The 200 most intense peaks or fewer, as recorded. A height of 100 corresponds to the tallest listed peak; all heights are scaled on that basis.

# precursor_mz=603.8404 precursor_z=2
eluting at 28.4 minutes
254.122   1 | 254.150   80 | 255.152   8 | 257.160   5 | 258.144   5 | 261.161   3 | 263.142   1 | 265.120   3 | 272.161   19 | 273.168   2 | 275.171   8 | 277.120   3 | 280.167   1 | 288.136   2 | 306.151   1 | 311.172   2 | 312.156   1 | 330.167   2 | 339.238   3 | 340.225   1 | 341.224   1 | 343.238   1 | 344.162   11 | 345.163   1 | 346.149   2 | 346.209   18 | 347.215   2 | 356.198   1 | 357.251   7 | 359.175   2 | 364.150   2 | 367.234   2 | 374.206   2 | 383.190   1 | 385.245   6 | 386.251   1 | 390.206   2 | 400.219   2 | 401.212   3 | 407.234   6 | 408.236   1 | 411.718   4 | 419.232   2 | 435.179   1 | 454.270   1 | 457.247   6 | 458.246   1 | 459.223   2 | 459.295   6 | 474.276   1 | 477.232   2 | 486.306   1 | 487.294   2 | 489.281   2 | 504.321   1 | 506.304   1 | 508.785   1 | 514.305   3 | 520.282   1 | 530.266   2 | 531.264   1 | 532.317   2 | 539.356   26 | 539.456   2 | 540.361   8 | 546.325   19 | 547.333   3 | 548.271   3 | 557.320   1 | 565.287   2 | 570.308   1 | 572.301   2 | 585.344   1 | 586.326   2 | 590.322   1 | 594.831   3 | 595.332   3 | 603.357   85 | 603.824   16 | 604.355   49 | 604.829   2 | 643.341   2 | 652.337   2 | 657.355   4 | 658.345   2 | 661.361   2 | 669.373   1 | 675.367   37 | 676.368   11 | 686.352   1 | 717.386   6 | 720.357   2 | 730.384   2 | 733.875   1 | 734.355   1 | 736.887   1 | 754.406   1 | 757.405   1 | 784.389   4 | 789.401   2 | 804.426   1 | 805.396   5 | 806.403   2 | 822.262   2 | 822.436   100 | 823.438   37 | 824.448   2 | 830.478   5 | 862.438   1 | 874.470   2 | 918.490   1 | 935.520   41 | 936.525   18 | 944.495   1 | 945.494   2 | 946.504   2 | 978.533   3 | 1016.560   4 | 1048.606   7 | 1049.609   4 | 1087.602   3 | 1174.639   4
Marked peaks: 275.171 = y2 +QK; 346.209 = y3 +A; 459.295 = y4 +I; 546.325 = y5 +S; 675.367 = y6 +E; 822.436 = y7 +F; 411.718 = y7 2+; 935.520 = y8 +L; 1048.606 = y9 +L; 272.161 = b3 +GTL; 385.245 = b4 +L; 532.317 = b5 +F; 661.361 = b6 +E; 257.160 = y2-H2O; 258.144 = y2-NH3; 657.355 = y6-H2O; 658.345 = y6-NH3; 804.426 = y7-H2O; 918.490 = y8-NH3; 254.150 = b3-H2O; 367.234 = b4-H2O; 514.305 = b5-H2O; 643.341 = b6-H2O; 730.384 = b7-H2O; 357.251 = a4; 504.321 = a5; 594.831 = prec-H2O 2+; 261.161 = internal-LF; 277.120 = internal-FE; 312.156 = internal-ESI-H2O; 330.167 = internal-ESI; 364.150 = internal-FES; 390.206 = internal-LFE; 400.219 = internal-SIAQ; 477.232 = internal-LFES; 255.152 = b3-H2O isotope; 347.215 = y3 isotope; 386.251 = b4 isotope; 547.333 = y5 isotope; 595.332 = prec-H2O 2+ isotope; 676.368 = y6 isotope; 823.438 = y7 isotope; 824.448 = y7 2nd isotope; 936.525 = y8 isotope; 1049.609 = y9 isotope
Top candidate: GTLLFESIAQK
Confidence: 99%
Not ruled out: none found
Chemical formula: C55H91N13O17 | Precursor error: +0.5 ppm | Intensity explained: 59% | Protein match: Trigger factor (tig, Q1DAT1) | Neutral mass: 1205.666 Da | Order not fixed by the main ion series: G1-T2, Q10-K11
Probably co-isolated: MLTYESAWLLDEGKR [z=3] - 489.281 = y4; 717.386 = y6; 830.478 = y7; 1016.560 = y8

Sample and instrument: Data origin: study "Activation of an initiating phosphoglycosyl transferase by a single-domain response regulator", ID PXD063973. Sample from Myxococcus xanthus DK 1622. Sample details: strain: DK1622 background; material: cells. Digestion enzyme: trypsin. For these measurements the instrument was Orbitrap Exploris 480 and fragmentation was done by HCD.